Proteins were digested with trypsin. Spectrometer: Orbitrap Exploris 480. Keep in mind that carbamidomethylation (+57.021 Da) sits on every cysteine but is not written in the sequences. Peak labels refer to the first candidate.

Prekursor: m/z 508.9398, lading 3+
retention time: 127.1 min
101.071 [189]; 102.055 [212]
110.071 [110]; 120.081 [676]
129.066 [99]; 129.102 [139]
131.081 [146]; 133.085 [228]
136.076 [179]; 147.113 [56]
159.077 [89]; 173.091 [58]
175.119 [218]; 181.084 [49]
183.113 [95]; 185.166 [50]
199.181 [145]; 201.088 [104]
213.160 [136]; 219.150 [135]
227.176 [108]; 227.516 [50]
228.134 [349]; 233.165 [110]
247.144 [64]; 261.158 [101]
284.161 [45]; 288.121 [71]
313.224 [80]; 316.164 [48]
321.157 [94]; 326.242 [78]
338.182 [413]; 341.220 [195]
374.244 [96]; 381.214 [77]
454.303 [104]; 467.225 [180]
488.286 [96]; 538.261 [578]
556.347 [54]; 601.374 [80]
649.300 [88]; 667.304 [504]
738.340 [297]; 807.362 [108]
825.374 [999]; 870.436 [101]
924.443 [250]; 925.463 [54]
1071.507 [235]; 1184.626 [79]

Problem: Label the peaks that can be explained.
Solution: {"175.119": "y1+", "338.182": "y2+", "467.225": "y3+", "538.261": "y4+", "667.304": "y5+", "738.340": "y6+", "825.374": "y7+", "924.443": "y8+", "1071.507": "y9+", "129.066": "b2+", "228.134": "b3+", "341.220": "b4+", "454.303": "b5+", "601.374": "b6+", "321.157": "y2-NH3+", "649.300": "y5-H2O+", "807.362": "y7-H2O+", "101.071": "a2+", "313.224": "a4+", "131.081": "int SA-CO", "159.077": "int SA", "173.091": "int AE-CO", "185.166": "int VL-CO", "199.181": "int LL-CO", "201.088": "int AE", "213.160": "int VL", "219.150": "int FV-CO", "227.176": "int LL", "233.165": "int LF-CO", "247.144": "int FV", "261.158": "int LF", "288.121": "int SAE", "326.242": "int VLL", "374.244": "int LLF", "102.055": "Imm-E", "120.081": "Imm-F", "136.076": "Imm-Y"}

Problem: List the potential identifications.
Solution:
  GAVLLFVSAEAEYR (high)

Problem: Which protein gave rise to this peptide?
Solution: Citrate/oxoglutarate carrier protein (YHM2, Q04013), residues 88 to 101.

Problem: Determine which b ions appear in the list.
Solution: b2, b3, b4, b5 and b6.

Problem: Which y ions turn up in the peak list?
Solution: y1, y2, y3, y4, y5, y6, y7, y8 and y9.